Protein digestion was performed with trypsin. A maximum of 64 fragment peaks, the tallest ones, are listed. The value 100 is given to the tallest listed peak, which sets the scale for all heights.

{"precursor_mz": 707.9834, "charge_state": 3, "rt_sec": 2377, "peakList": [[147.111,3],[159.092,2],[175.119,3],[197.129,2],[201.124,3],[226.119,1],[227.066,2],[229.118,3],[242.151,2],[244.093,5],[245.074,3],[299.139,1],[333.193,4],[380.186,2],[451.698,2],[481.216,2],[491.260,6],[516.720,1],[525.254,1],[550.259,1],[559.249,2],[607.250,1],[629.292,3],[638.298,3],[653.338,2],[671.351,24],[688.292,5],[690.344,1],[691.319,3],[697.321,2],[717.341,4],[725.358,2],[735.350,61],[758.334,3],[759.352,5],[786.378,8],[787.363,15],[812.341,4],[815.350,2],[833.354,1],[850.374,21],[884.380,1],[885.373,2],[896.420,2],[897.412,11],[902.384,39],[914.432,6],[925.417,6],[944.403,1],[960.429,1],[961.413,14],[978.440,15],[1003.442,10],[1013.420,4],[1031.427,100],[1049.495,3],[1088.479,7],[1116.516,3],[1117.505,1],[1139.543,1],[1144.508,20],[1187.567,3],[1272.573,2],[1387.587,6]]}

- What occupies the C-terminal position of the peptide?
  Residue: lysine (K).

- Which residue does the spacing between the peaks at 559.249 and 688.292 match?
  Peak-to-peak difference 129.043; matches glutamate (E), residue mass 129.043.

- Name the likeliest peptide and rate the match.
  - SGEEREVDEIQDPM[+15.9949]GTWK [99%]

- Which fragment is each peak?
  147.111 = y1 | 159.092 = immonium W | 201.124 = internal EV-CO | 229.118 = internal EV | 242.151 = internal IQ | 244.093 = internal QD | 333.193 = y2 | 451.698 = b8 2+ | 481.216 = y8-NH3 2+ | 491.260 = y4 | 559.249 = b5 | 638.298 = y5 | 671.351 = y6-CH4SO | 688.292 = b6 | 717.341 = y6-H2O | 735.350 = y6 | 786.378 = y7-CH4SO | 787.363 = b7 | 833.354 = y7-NH3 | 850.374 = y7 | 884.380 = b8-H2O | 885.373 = b8-NH3 | 902.384 = b8 | 914.432 = y8-CH4SO | 960.429 = y8-H2O | 961.413 = y8-NH3 | 978.440 = y8 | 1013.420 = b9-H2O | 1031.427 = b9 | 1116.516 = a10 | 1144.508 = b10 | 1272.573 = b11 | 1387.587 = b12